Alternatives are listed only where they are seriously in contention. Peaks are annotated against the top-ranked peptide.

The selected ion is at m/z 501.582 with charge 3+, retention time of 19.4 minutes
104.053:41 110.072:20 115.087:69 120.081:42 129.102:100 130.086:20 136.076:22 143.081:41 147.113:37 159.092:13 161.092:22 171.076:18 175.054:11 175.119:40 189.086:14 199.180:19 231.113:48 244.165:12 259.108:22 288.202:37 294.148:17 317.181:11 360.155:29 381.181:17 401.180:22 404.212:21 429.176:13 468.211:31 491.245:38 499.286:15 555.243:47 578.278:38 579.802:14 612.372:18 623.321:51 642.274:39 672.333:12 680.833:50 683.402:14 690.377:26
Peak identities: 175.119 y1 +R, 288.202 y2 +L, 579.802 y9^2, 623.321 y10^2 +S, 680.833 y11^2 +D, 143.081 b1 +[Carbamyl]-V, 115.087 a1, 110.072 imm. H, 136.076 imm. Y
Candidate peptides:
* [Carbamyl]-VDSGYRVHEELR	probable, 90%
Modified residues: carbamylation on the N-terminus
Calculated monoisotopic mass: 1501.7274 Da
Intensity explained: 29%
Bonds covered: 5 of 11
Protein match: Neutral alpha-glucosidase AB (GANAB, Q14697)
Location: 473-484
Observed mass: 1501.724 Da
Residues the ladder does not order: G4-E10

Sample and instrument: organism=Homo sapiens. Experimental condition: material: lung tissue; clinical group: lung squamous cell carcinoma tumor; method: label-free LC-MS/MS, Q Exactive, basic reversed-phase fractionation; fraction: bRPLC fraction 04. Proteolysis: trypsin. Fragmentation type: HCD.